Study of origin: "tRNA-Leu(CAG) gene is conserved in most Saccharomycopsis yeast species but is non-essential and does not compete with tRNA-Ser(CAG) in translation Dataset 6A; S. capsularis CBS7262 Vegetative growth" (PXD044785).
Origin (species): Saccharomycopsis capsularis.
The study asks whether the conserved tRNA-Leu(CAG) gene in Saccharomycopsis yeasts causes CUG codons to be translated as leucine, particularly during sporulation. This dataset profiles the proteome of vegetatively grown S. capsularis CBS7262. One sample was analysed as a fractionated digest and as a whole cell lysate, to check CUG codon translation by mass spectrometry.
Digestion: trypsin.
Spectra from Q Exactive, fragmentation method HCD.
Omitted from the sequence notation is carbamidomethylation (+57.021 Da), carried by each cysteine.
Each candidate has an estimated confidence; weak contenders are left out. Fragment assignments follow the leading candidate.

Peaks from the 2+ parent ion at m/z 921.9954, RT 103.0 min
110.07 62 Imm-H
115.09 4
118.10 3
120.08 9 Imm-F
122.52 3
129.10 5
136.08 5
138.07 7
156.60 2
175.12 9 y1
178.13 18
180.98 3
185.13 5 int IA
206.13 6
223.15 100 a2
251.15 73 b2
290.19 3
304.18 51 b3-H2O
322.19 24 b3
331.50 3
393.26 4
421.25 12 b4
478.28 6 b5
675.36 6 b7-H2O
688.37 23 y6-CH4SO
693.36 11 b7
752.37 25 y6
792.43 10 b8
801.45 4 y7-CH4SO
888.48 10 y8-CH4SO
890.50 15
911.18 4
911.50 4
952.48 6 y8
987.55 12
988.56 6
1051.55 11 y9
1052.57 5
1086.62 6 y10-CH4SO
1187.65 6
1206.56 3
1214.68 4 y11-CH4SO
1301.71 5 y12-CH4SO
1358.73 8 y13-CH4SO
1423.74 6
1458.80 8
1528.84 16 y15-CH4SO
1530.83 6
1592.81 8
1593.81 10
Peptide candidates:
1. HIAVGSQVVSIPSFM[+15.9949]VR	99%
Modifications: oxidation on M15; Molecular formula: C82H135N23O23S; Calculated mass: 1841.9822 Da; Precursor mass error: -3.2 ppm; From protein: RP21 (DASC09_045360, A0AAV5QR40); Position in protein: 133-149; Residues the ladder does not order: H1-I2, S6-Q7, S10-I11, P12-V16